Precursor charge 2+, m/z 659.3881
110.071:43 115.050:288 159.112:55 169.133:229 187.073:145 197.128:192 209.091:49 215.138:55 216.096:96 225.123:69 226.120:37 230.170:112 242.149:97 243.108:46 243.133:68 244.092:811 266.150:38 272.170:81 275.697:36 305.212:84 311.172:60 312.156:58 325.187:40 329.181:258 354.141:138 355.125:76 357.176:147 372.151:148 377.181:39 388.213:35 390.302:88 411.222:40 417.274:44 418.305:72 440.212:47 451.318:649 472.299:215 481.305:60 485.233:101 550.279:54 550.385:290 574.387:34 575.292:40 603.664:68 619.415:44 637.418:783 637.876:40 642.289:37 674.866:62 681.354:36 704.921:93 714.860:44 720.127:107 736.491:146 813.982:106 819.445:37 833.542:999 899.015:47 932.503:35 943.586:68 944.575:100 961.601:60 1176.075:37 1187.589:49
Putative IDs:
  GGEIQPVSVK[+304.2071]	firm, 99%
Molecular formula: C52[13C]7H101N13[15N]2O18 | Monoisotopic mass: 1316.7625 Da | Precursor mass error: -0.6 ppm | Cleavages seen: 8 of 9 | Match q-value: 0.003 | Organism: Homo sapiens | Order taken from the database: none
Fragment ions: 115.050 [b2+]; 169.133 [int. PV-CO]; 187.073 [int. GE]; 197.128 [int. PV]; 215.138 [int. EI-CO]; 216.096 [a3+]; 225.123 [int. EI-H2O]; 226.120 [int. QP]; 242.149 [int. IQ]; 243.133 [int. EI]; 244.092 [b3+]; 305.212 [whole tag]; 325.187 [int. QPV]; 329.181 [a4+]; 357.176 [b4+]; 417.274 [y5++]; 451.318 [y1+]; 472.299 [y6-H2O++]; 481.305 [y6++]; 485.233 [b5+]; 550.385 [y2+]; 619.415 [y3-H2O+]; 637.418 [y3+]; 681.354 [b7+]; 736.491 [y4+]; 833.542 [y5+]; 943.586 [y6-H2O+]; 944.575 [y6-NH3+]; 961.601 [y6+]

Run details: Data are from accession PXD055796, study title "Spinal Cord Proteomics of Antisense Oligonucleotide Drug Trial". The specimen is from Homo sapiens. Sample details: run type: fraction series; material: spinal cord tissue; extract: high-pH reversed-phase peptide fraction; fraction: 57. Proteins were subjected to digestion with trypsin. Instrument used: Orbitrap Astral. Fragmentation used: HCD.